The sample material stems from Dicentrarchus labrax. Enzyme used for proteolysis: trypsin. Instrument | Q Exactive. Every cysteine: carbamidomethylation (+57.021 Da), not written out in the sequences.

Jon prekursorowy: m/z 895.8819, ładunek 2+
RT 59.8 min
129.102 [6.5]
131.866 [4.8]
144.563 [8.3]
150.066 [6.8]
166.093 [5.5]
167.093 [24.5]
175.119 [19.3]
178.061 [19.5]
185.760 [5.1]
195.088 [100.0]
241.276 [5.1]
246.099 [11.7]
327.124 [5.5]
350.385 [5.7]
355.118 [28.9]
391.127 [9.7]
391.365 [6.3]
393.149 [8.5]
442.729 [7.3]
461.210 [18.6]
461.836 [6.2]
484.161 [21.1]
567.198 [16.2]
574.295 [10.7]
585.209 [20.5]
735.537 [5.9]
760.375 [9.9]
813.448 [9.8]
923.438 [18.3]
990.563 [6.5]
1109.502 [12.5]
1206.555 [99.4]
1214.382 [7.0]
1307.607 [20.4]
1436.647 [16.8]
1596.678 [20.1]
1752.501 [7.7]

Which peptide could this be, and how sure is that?
GHCETPGEYWLGNDR
Confidence in the match: secure
Lower-ranked matches: none

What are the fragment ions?
| m/z | ion |
|---|---|
| 167.093 | a2 |
| 175.119 | y1 |
| 195.088 | b2 |
| 327.124 | a3 |
| 355.118 | b3 |
| 391.127 | internal CET |
| 461.210 | y4 |
| 484.161 | b4 |
| 567.198 | b5-H2O |
| 574.295 | y5 |
| 585.209 | b5 |
| 760.375 | y6 |
| 923.438 | y7 |
| 1109.502 | y9 |
| 1206.555 | y10 |
| 1307.607 | y11 |
| 1436.647 | y12 |
| 1596.678 | y13 |

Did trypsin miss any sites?
No site was missed.

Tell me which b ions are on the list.
b2, b3, b4 and b5.

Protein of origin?
Fibrinogen beta chain (fgb, A0A8C4DSN1), residues 316 to 330.